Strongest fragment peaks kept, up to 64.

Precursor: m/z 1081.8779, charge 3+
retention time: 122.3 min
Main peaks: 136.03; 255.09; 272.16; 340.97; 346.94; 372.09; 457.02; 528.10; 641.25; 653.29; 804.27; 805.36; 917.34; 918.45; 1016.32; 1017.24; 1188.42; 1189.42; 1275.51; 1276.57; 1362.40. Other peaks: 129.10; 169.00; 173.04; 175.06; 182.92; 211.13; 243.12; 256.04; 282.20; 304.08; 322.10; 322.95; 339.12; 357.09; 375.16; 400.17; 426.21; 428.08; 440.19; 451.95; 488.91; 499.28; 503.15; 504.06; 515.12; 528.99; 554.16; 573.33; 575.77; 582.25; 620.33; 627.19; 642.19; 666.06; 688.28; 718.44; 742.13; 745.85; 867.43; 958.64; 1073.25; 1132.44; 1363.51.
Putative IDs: {"KNEPLASYLGYTVN(deam)SATASSGDVLYIAGQPR": "90%"}
Molecular formula: C143H223N37O49
Monoisotopic mass: 3242.6095 Da
Precursor mass error: +0.7 ppm
Explained intensity: 58%
Bond coverage: 16 of 30
What each peak is: Y immonium at 136.03; y(1) at 175.06; b(2) at 243.12; y(2) at 272.16; b(3) at 372.09; y(3) at 400.17; b(8)++ or b(4)-NH3 at 451.95; y(4) at 457.02; y(5) at 528.10; y(5) 13C at 528.99; a(5) at 554.16; b(5) at 582.25; y(6) at 641.25; y(6) 13C at 642.19; b(6) at 653.29; y(7) at 804.27; y(7) 13C at 805.36; y(8) at 917.34; y(8) 13C at 918.45; y(9) or b(9) at 1016.32; b(10) at 1073.25; y(11) at 1188.42; y(11) 13C at 1189.42; y(12) at 1275.51; y(12) 13C at 1276.57; y(13) at 1362.40; y(13) 13C at 1363.51

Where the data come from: Sampled organism(s): Homo sapiens. Conditions of this sample: run type: fraction series; material: subcutaneous adipose tissue; fraction: gel slice 1. Enzyme: trypsin. Acquisition was done on Orbitrap Fusion Lumos. The fragment scans are low resolution (about ±0.5 m/z).